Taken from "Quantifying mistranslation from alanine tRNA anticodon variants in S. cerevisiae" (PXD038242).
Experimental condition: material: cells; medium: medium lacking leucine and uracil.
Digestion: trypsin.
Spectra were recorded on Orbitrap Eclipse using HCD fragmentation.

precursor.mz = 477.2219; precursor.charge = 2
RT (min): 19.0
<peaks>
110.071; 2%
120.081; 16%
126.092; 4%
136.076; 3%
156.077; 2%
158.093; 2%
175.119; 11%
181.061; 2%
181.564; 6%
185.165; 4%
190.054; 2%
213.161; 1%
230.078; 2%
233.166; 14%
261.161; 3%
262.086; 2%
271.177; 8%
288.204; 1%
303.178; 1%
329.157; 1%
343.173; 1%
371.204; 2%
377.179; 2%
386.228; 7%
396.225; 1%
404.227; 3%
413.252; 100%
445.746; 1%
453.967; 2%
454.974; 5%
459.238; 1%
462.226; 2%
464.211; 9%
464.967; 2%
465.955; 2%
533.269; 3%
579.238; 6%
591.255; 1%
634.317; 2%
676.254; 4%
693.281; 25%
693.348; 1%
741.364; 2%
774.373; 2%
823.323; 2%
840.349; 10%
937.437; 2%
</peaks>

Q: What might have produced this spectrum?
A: LFNDSSDR
Confidence in the match: 0.99
Other contenders: n/a

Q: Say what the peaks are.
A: {"120.081": "imm. F", "158.093": "y1-NH3", "175.119": "y1", "233.166": "a2", "261.161": "b2", "377.179": "y3", "464.211": "y4", "579.238": "y5", "676.254": "y6-NH3", "693.281": "y6", "823.323": "y7-NH3", "840.349": "y7"}

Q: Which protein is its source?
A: Glycogen [starch] synthase isoform 1 (GSY1, P23337), residues 464 to 471.

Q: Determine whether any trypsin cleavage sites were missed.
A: No missed sites.

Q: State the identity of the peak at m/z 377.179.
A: For m/z 377.179, the assignment is y3: the last 3 residues (SDR), charge 1+.